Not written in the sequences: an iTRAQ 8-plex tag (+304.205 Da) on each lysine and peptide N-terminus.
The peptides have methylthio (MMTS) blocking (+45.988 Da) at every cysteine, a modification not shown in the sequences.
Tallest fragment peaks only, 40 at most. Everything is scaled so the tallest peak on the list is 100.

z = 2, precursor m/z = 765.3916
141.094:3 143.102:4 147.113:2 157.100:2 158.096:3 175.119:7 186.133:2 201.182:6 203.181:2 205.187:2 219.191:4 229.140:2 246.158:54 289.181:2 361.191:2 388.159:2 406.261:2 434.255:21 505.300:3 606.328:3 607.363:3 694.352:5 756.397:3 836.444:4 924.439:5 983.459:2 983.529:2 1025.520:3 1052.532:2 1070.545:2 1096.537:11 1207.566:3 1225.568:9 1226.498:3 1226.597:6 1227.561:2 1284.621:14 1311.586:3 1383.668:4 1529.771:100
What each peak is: y1+ +R (175.119); y2+ +A (246.158); y6+ (694.352); y8+ +TE (924.439); y10+ +AT (1096.537); b1+ +E (434.255); b2+ +A (505.300); b3+ +T (606.328); b5+ +TE (836.444); b7+ +FS (1070.545); b9+ +VD (1284.621); b7-H2O+ (1052.532); a1+ (406.261); parent-H2O++ (756.397); parent+ (1529.771)
Plausible peptides: {"EATTEFSVDAR": "99%"}
Calculated mass: 1528.7676 Da
Precursor error: +0.7 ppm
Share of listed intensity explained: 75%
Species: Homo sapiens
Measured neutral mass: 1528.769 Da
Residues whose order the peaks leave open: T4-E5, F6-S7, V8-D9

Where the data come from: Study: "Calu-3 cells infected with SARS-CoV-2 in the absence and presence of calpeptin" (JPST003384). Sample origin: Homo sapiens. Conditions of this sample: strain: Calu-3; material: cells. The sample was digested using trypsin. Mass spectrometer: TripleTOF 5600.